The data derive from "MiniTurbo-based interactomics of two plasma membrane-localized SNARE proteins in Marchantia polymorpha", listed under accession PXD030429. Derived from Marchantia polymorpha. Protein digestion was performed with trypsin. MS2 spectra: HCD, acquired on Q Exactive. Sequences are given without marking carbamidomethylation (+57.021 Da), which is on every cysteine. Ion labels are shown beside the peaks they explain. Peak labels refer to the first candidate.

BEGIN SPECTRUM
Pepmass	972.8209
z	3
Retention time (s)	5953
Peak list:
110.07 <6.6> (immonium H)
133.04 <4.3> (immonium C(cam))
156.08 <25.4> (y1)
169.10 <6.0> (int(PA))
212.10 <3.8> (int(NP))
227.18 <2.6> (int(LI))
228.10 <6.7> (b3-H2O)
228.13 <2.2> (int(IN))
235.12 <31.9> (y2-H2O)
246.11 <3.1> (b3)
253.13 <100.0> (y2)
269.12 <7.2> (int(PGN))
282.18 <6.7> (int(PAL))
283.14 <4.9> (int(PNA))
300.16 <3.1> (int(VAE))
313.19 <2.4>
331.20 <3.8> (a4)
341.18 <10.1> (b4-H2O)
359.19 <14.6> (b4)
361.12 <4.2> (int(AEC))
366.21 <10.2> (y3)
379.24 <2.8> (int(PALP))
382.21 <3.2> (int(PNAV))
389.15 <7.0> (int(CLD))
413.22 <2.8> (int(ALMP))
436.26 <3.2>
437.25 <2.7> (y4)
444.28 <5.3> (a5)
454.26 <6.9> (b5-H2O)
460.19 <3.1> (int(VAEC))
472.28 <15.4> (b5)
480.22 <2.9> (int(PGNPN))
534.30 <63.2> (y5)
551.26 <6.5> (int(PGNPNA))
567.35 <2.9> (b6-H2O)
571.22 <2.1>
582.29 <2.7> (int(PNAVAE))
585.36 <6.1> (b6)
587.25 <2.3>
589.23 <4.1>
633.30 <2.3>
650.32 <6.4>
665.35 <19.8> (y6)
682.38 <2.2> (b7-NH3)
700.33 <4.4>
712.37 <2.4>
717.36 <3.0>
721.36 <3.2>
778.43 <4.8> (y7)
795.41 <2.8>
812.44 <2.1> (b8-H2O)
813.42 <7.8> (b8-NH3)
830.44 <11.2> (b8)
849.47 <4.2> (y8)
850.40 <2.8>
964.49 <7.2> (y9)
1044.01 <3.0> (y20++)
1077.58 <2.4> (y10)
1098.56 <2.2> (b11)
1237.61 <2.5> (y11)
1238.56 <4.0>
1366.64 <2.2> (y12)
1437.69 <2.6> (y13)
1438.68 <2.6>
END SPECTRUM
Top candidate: GSTLIINMPGNPNAVAECLDALMPALPH, high
Error: +2.2 ppm
Matched intensity: 91%
Cleavages seen: 19 of 27
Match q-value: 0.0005
Cleavage: one end was not made by the enzyme
Residues the ladder does not order: G1-T3, N7-M8, P9-N11, P12-V15